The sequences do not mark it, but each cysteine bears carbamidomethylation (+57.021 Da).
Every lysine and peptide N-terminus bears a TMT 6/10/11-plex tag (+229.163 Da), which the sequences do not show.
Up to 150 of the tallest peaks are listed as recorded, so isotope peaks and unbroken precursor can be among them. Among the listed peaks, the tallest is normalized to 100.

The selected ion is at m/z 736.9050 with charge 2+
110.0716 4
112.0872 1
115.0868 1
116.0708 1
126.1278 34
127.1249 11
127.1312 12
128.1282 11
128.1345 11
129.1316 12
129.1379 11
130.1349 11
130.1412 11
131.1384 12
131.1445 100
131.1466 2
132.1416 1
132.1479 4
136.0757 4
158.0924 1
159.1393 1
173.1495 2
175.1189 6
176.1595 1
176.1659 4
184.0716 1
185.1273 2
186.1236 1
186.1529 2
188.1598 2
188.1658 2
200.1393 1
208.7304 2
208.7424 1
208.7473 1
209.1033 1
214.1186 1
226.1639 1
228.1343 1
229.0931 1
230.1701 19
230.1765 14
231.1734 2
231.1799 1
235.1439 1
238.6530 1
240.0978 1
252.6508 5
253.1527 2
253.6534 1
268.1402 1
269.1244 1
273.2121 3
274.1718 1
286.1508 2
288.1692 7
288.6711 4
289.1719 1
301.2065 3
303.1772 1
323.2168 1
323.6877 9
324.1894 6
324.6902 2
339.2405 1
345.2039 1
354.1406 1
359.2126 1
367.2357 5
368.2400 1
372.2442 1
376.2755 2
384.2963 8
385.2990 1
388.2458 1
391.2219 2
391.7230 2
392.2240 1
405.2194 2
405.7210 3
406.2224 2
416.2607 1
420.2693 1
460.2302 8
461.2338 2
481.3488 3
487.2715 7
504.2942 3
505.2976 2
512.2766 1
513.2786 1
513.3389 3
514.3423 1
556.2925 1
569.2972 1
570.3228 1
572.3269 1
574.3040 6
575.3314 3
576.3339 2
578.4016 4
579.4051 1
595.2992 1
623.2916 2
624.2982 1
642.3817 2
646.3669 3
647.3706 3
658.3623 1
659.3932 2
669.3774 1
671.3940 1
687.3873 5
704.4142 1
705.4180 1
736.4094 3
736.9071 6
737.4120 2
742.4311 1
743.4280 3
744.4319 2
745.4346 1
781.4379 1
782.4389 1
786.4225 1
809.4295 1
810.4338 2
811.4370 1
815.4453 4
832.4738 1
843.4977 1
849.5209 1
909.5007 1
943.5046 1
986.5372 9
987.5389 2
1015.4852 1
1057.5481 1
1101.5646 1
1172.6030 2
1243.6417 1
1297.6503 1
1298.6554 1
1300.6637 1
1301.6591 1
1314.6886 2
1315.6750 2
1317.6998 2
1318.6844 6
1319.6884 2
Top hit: AADSLQQNLQR (99%)
Formula: C58[13C]4H106N19[15N]O21
Calculated mass: 1471.7946 Da
Precursor error: +0.6 ppm
Protein: Lysine-rich nucleolar protein 1 (KNOP1, Q1ED39)
Position in protein: 408-418
Order not fixed by the main ion series: none
Peak identities: {"175.1189": "y1", "303.1772": "y2", "416.2607": "y3", "658.3623": "y5", "786.4225": "y6", "986.5372": "y8", "1101.5646": "y9", "1172.6030": "y10", "301.2065": "b1", "372.2442": "b2", "487.2715": "b3", "574.3040": "b4", "687.3873": "b5", "815.4453": "b6", "943.5046": "b7", "1057.5481": "b8", "158.0924": "y1-NH3", "286.1508": "y2-NH3", "556.2925": "b4-H2O", "669.3774": "b5-H2O", "273.2121": "a1", "659.3932": "a5", "736.9071": "precursor++", "112.0872": "imm. R-NH3", "230.1701": "tag ion", "126.1278": "reporter ion", "127.1249": "reporter ion", "127.1312": "reporter ion", "128.1282": "reporter ion", "128.1345": "reporter ion", "129.1316": "reporter ion", "129.1379": "reporter ion", "130.1349": "reporter ion", "130.1412": "reporter ion", "131.1384": "reporter ion", "131.1445": "reporter ion", "131.1466": "reporter ion", "132.1416": "reporter ion isotope", "132.1479": "reporter ion isotope", "231.1734": "tag ion isotope", "737.4120": "precursor++ isotope", "987.5389": "y8 isotope"}

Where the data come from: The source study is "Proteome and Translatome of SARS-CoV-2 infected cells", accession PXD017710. The sample comes from Homo sapiens. Sample conditions: run type: fraction series; material: cells; fraction: 3. The digest was prepared with trypsin. Fragmentation was carried out by HCD, with Q Exactive HF as the instrument.